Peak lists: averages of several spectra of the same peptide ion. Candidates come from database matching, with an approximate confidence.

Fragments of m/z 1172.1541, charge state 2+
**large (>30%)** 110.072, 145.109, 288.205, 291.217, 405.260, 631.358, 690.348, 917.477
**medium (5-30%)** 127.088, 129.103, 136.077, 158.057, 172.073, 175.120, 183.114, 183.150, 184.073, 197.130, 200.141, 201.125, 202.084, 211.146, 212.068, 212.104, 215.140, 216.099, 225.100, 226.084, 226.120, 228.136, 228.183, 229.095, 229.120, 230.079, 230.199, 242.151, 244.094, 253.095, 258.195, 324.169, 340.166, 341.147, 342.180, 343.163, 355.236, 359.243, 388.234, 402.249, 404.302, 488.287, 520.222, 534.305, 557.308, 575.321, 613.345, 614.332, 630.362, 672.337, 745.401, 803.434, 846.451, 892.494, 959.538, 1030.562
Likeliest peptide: [+144.1021]-LTESDLNILLQITNPENK[+144.1021]
Probability: 99%
Runners-up: n/a
Modifications: an iTRAQ 4-plex tag on the N-terminus and an iTRAQ 4-plex tag on K18; Calculated mass: 2342.2937 Da; Bonds covered: 15 of 17; Order not shown by the fragments: L9-Q11
Peaks accounted for:
tag ion: 145.109
IT-H2O internal: 197.130
LN-CO internal: 200.141
DL-CO internal: 201.125
NP internal: 212.104
IT internal: 215.140
TN internal: 216.099
EN-H2O internal: 226.084
LN internal: 228.136
DL internal: 229.120
a1: 230.199
LQ internal: 242.151
EN internal: 244.094
b1: 258.195
y1: 291.217
NPE internal: 341.147
DLN internal: 343.163
LLQ internal: 355.236
b2: 359.243
y2-NH3: 388.234
y2: 405.260
b3: 488.287
y3: 534.305
b4-H2O: 557.308
b4: 575.321
y4-H2O: 613.345
y4-NH3: 614.332
y4: 631.358
b5-H2O: 672.337
b5: 690.348
y5: 745.401
b6: 803.434
y6: 846.451
b7: 917.477
y7: 959.538
b8: 1030.562

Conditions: The origin of the sample is Plasmodium falciparum. Fragmentation technique: HCD.